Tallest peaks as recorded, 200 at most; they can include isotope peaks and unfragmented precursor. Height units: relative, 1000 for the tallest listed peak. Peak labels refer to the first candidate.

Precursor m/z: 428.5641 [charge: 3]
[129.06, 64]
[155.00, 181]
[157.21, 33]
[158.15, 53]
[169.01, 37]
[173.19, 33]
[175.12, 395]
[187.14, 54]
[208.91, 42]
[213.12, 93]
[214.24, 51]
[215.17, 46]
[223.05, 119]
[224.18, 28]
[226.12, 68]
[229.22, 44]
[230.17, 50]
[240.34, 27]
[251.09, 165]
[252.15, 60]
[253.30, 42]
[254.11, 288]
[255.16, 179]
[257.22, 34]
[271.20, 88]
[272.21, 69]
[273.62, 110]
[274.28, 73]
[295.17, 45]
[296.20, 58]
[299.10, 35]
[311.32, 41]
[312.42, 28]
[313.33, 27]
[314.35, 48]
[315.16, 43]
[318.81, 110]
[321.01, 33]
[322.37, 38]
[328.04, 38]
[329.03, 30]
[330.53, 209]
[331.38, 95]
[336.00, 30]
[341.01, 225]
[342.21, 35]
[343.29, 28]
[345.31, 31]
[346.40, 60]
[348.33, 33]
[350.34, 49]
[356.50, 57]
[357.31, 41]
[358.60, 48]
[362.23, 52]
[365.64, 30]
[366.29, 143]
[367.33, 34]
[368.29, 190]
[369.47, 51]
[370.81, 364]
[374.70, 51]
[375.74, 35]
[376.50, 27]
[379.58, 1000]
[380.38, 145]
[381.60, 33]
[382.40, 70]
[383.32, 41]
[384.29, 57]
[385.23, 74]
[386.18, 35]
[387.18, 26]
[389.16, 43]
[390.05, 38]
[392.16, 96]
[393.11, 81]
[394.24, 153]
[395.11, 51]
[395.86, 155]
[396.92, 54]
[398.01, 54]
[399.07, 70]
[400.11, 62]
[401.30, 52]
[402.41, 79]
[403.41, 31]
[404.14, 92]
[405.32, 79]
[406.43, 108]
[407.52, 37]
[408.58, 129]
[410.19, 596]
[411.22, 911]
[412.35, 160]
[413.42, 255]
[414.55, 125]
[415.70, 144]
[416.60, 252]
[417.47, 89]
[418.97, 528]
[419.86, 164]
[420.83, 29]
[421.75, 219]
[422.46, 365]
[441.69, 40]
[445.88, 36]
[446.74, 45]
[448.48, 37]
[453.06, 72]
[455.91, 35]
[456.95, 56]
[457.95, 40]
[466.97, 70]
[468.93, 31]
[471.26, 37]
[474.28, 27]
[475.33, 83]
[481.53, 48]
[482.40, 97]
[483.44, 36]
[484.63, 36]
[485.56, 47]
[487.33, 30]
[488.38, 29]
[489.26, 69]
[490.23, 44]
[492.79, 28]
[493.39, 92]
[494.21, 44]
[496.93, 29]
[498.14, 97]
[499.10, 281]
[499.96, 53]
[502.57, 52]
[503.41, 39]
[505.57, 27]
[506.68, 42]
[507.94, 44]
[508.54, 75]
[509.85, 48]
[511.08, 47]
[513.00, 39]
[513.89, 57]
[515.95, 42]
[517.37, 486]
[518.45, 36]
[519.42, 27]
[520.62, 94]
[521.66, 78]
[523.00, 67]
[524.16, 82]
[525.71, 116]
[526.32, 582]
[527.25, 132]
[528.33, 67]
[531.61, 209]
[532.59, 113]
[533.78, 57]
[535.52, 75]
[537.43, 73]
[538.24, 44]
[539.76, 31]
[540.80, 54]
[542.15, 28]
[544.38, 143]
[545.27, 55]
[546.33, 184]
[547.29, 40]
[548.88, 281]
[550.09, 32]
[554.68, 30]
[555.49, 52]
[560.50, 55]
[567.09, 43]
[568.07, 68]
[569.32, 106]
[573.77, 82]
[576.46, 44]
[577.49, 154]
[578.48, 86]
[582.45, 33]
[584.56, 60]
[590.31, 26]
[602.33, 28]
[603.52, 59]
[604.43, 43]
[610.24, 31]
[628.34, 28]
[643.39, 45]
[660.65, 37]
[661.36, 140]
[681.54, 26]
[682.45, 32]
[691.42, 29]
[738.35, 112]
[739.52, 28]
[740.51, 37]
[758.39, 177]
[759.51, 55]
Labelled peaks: 379.58 (y7++); 526.32 (b5); 517.37 (y10++); 370.81 (y7-H2O++); 546.33 (y5); 758.39 (y7); 251.09 (b2); 661.36 (y6); 527.25 (b5 isotope); 738.35 (b7); 569.32 (b11++); 475.33 (y4); 573.77 (y11++); 759.51 (y7 isotope); 547.29 (y5 isotope); 739.52 (b7 isotope)
Peptide call: HIGAFPDAEKAK
Match confidence: 0.99
Also possible: none
Modifications: none
Calculated mass: 1282.6670 Da
Explained intensity: 20%
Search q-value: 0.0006
Species: Pisum sativum
Order taken from the database: G3-F5, E9-A11

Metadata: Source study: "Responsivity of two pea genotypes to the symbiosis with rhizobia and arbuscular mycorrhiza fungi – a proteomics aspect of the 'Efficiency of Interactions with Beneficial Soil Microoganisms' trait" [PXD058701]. The material is from Lathyrus oleraceus. Roots ground frozen, phenol extraction with methanol/ammonium acetate precipitation, TCEP/iodoacetamide, trypsin digestion, C18 stage-tip cleanup; label-free nanoLC (PepMap C18) DDA on LTQ-Orbitrap XL. Sample conditions: strain: k-3358 (low responsive); material: root; treatment: Rhizobium leguminosarum bv. viciae RCAM 1026 + arbuscular mycorrhizal fungi; time: 4 weeks growth; medium: non-sterile soil. Digestion protease: trypsin. Ion dissociation was performed by CID. Fragment m/z values are accurate only to about 0.5.